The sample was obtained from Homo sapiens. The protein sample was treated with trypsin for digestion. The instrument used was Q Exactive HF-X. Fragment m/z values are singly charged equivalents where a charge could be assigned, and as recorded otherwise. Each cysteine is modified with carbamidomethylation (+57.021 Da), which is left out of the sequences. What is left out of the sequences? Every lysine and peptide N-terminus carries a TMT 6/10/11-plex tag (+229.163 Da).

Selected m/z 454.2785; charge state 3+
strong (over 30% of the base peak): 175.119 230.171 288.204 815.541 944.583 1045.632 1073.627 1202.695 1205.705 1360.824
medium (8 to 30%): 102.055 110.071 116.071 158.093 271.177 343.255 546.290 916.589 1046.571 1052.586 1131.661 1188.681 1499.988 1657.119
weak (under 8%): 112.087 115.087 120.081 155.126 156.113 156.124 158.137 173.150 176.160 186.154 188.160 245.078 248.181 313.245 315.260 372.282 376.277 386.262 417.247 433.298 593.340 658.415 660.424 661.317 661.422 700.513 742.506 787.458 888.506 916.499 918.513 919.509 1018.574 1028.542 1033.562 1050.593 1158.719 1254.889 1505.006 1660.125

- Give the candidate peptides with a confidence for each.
  LKDEEIR - firm, 99%

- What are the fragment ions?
    102.055 E immonium
  112.087 R-NH3 immonium
  158.093 y1-NH3+
  175.119 y1+
  230.171 whole tag
  271.177 y2-NH3+
  288.204 y2+
  315.260 a1+
  343.255 b1+
  417.247 y3+
  546.290 y4+
  661.317 y5+
  700.513 b2+
  815.541 b3+
  916.589 a4+
  944.583 b4+
  1018.574 y6+
  1045.632 a5+
  1073.627 b5+
  1360.824 prec+

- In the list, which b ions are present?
  b1, b2, b3, b4 and b5.

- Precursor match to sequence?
  Expected m/z 454.2782; deviation +0.7 ppm.

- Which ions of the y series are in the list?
  y1, y2, y3, y4, y5 and y6.